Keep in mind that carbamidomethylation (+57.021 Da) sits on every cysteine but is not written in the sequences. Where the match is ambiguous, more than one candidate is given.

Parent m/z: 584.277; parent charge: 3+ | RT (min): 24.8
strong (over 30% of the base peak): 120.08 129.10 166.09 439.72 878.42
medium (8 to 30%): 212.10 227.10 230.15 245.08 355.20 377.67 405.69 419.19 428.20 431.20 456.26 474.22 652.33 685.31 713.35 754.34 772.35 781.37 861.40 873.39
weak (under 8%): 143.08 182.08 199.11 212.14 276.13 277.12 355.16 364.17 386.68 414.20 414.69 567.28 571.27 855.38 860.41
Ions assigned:
120.08,Imm-F
166.09,y_1
199.11,int. TP
212.10,int. PN
212.14,b_2-H2O
227.10,int. EP
230.15,b_2
245.08,int. DE
276.13,y_2-H2O
277.12,y_2-NH3
355.20,int. PEK
377.67,b_7-H2O++
386.68,b_7++
428.20,b_8-H2O++
431.20,y_7-NH3++
439.72,y_7++
474.22,b_4
571.27,b_5
652.33,y_5
685.31,b_6
713.35,int. PEKTEQ
754.34,b_7-H2O
772.35,b_7
781.37,y_6
855.38,b_8-H2O
860.41,y_7-H2O
861.40,y_7-NH3
873.39,b_8
878.42,y_7
Peptide: TKDEPNSTPEKTEQF
Conf.: very high
Not ruled out: none found
Mods: none
Molecular formula: C74H115N19O30
Calculated mass: 1749.8057 Da
Intensity explained: 81%
Bond coverage: 9 of 14
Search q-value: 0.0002
Protein match: Ribosomal L1 domain-containing protein 1 (RSL1D1, O76021)
Location: 99-113
Observed mass: 1749.809 Da
Order not shown by the fragments: T1-K2, D3-E4, K11-Q14

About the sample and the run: Source organism: Homo sapiens. The sample: strain: HEK 293T; extract: chymotrypsin digest. The proteins were cleaved with chymotrypsin. Instrument: Q Exactive; fragmentation: HCD.